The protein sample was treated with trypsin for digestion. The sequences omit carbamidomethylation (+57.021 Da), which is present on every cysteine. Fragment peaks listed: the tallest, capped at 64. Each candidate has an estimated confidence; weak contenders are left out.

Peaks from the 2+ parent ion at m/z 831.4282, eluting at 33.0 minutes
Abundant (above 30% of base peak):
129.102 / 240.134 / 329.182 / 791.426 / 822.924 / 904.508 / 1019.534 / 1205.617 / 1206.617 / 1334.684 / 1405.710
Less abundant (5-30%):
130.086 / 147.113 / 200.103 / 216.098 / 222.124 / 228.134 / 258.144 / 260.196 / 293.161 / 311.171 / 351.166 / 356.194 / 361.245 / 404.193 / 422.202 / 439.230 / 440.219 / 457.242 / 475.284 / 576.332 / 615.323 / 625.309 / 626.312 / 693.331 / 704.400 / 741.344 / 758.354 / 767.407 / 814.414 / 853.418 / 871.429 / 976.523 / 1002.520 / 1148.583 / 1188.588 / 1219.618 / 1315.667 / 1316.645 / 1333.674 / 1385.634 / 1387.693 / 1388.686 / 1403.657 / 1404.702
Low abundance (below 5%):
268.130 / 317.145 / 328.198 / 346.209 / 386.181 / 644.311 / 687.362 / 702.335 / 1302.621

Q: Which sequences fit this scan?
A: EKAQWDLSQTNTIK
Chance of being right: 99%

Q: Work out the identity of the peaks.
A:
y1-H2O 129.102
y1-NH3 130.086
y1 147.113
internal AQ 200.103
internal SQ 216.098
b2-H2O 240.134
b2 258.144
y2 260.196
b3-H2O 311.171
internal SQT 317.145
internal KAQ 328.198
b3 329.182
y3 361.245
internal AQW 386.181
b4-H2O 439.230
b4-NH3 440.219
b4 457.242
y4 475.284
y5 576.332
b5-H2O 625.309
y6-NH3 687.362
y6 704.400
b6 758.354
y7 791.426
parent-NH3++ 822.924
b7-H2O 853.418
b7 871.429
y8 904.508
y9-NH3 1002.520
y9 1019.534
y10-NH3 1188.588
y10 1205.617
y11-H2O 1315.667
y11-NH3 1316.645
y11 1333.674
b12-NH3 1385.634
y12-NH3 1387.693
y12-NH3 13C 1388.686
y12 1404.702

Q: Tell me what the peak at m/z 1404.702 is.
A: m/z 1404.702 = y12; the last 12 residues (AQWDLSQTNTIK), charge 1+.

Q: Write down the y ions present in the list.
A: y1, y2, y3, y4, y5, y6, y7, y8, y9, y10, y11 and y12.